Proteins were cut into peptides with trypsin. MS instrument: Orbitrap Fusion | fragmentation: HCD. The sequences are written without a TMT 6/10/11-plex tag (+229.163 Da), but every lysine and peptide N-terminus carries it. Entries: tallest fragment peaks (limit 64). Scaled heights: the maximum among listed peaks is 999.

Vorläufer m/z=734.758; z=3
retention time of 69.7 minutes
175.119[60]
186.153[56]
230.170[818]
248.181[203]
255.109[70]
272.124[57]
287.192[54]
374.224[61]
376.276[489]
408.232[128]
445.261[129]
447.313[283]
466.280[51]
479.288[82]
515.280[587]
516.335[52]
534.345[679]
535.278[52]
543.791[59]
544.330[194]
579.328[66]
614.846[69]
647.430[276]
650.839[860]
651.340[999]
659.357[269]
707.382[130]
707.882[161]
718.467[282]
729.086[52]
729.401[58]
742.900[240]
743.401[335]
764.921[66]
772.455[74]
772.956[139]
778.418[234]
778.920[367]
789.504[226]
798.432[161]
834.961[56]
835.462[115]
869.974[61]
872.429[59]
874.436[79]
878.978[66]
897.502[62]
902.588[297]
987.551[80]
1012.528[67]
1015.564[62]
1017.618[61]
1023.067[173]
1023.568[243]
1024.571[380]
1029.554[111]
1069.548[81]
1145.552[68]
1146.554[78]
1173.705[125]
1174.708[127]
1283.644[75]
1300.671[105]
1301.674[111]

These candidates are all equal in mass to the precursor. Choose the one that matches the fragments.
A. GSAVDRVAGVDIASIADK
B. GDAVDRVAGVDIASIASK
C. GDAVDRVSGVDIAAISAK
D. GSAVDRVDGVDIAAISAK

Candidate D. b and y ions matched: 8 for A, 6 for B, 19 for C and 25 for D.

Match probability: 99%
Assignments: 376.276: y1 | 447.313: y2 | 534.345: y3 | 647.430: y4 | 718.467: y5 | 789.504: y6 | 902.588: y7 | 1017.618: y8 | 1173.705: y10 | 772.455: y13++ | 287.192: b1 | 374.224: b2 | 445.261: b3 | 544.330: b4 | 659.357: b5 | 408.232: b6++ | 1029.554: b8 | 515.280: b8++ | 543.791: b9++ | 1300.671: b11 | 650.839: b11++ | 707.382: b12++ | 742.900: b13++ | 778.418: b14++ | 834.961: b15++ | 516.335: y3-H2O | 798.432: b6-NH3 | 897.502: b7-NH3 | 1012.528: b8-NH3 | 1069.548: b9-NH3 | 535.278: b9-NH3++ | 1283.644: b11-NH3 | 729.086: parent-NH3+++ | 272.124: internal-VDG | 230.170: tag ion | 651.340: b11++ 13C | 707.882: b12++ 13C | 743.401: b13++ 13C | 778.920: b14++ 13C | 1174.708: y10 13C | 1301.674: b11 13C